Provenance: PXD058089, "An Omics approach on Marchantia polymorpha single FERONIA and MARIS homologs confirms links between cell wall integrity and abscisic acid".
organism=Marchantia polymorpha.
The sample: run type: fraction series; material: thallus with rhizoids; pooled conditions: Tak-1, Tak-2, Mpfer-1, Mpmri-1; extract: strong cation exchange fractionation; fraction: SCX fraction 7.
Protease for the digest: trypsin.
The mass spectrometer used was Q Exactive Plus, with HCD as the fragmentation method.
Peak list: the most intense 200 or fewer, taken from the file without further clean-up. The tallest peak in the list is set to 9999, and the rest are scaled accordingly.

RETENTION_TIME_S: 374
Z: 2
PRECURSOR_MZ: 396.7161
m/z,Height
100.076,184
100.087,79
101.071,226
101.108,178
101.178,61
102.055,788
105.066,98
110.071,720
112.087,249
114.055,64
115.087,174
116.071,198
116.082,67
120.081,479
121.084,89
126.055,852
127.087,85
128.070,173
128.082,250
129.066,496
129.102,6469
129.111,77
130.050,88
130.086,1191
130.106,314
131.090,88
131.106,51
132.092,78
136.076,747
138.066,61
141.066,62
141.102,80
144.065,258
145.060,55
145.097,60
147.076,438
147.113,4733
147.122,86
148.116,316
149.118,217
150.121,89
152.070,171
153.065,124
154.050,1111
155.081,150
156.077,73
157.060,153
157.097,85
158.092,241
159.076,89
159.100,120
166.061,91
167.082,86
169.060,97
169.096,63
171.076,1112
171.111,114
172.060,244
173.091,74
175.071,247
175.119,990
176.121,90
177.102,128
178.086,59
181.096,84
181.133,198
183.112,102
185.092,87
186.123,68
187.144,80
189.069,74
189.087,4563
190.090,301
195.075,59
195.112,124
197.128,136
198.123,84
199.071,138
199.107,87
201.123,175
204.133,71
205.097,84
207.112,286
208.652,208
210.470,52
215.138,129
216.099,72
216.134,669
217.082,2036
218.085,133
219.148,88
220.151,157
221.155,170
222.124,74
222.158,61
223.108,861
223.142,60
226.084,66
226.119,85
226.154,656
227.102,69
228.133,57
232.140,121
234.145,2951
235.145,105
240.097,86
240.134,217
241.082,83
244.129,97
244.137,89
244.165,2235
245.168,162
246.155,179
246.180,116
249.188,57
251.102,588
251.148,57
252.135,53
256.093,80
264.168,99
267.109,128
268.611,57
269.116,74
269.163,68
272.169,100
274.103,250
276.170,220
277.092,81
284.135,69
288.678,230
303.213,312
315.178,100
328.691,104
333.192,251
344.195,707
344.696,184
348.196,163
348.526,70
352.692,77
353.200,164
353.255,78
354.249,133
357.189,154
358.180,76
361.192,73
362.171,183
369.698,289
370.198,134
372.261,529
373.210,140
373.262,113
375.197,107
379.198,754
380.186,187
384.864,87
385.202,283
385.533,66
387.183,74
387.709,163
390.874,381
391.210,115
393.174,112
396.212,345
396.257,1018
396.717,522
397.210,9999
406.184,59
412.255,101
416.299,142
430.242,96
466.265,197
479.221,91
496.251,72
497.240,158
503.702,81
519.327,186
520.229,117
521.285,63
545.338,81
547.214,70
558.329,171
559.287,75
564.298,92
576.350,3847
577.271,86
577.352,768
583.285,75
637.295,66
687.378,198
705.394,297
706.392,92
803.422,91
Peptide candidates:
#1 SEGFKPK (very high)
Modified residues: none
Formula: C36H57N9O11
Monoisotopic mass: 791.4178 Da
Precursor mass error: -0.1 ppm
Intensity explained: 46%
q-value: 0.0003
Precursor neutral mass: 791.418 Da
Order not fixed by the main ion series: none
Ion assignments: 101.108 Imm-K; 102.055 Imm-E; 120.081 Imm-F; 121.084 Imm-F iso1; 129.102 y1-H2O; 130.086 y1-NH3; 131.090 y1-NH3 iso1; 147.113 y1; 148.116 y1 iso1; 177.102 internal GF-CO; 189.087 a2; 190.090 a2 iso1; 199.071 b2-H2O; 205.097 internal GF; 217.082 b2; 218.085 b2 iso1; 226.154 y2-H2O; 244.165 y2; 245.168 y2 iso1; 256.093 b3-H2O; 274.103 b3; 276.170 internal FK; 288.678 y5^2; 333.192 internal GFK; 344.195 y6-H2O^2; 344.696 y6-H2O^2 iso1; 353.200 y6^2; 354.249 y3-H2O; 372.261 y3; 373.262 y3 iso1; 387.709 precursor-H2O^2; 396.717 precursor^2; 430.242 internal GFKP; 519.327 y4; 576.350 y5; 577.352 y5 iso1; 687.378 y6-H2O; 705.394 y6; 706.392 y6 iso1